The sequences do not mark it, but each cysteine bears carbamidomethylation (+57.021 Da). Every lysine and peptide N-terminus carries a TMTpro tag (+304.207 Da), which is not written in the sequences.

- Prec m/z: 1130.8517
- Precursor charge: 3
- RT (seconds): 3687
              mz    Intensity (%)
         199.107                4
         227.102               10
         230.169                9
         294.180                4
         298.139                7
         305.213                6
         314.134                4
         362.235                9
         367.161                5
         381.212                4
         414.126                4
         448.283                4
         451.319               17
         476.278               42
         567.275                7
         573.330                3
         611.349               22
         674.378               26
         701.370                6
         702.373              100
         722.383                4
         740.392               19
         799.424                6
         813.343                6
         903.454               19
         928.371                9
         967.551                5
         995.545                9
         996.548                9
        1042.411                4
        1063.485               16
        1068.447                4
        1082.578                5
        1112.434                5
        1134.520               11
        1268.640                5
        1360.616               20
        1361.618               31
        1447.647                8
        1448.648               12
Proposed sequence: GNPEPPVSGEMDDNSLSPEACYECK - 99%
Monoisotopic mass: 3389.5347 Da
Precursor mass error: -0.4 ppm
Explained intensity: 90%
Bonds covered: 16 of 24
Protein match: Fibrillin-1 (FBN1, P35555)
Residues: 2695-2719
Observed mass: 3389.533 Da
Residues whose order the peaks leave open: P6-V7, G9-E10, M11-L16, P18-E19
What each peak is:
- int(PE-CO), 199.107
- int(PE), 227.102
- int(PPV), 294.180
- int(PEA), 298.139
- whole tag, 305.213
- int(SPE), 314.134
- b1, 362.235
- int(PPVS), 381.212
- a2, 448.283
- y1, 451.319
- b2, 476.278
- int(PPVSGE), 567.275
- b3, 573.330
- y2, 611.349
- a4, 674.378
- b4, 702.373
- y3-H2O, 722.383
- y3, 740.392
- b5, 799.424
- y4, 903.454
- a7, 967.551
- b7, 995.545
- b7 isotope, 996.548
- y5, 1063.485
- b8, 1082.578
- y6, 1134.520
- b10, 1268.640
- y8, 1360.616
- y8 isotope, 1361.618
- y9, 1447.647
- y9 isotope, 1448.648

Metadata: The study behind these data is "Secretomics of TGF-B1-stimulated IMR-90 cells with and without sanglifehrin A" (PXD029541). The sample derives from Homo sapiens. Sample conditions: strain: IMR-90; material: lung fibroblast culture supernatant (secretome); method: TMT multiplexed, Orbitrap Fusion Lumos; extract: tryptic peptides. The peptides come from proteins digested with trypsin.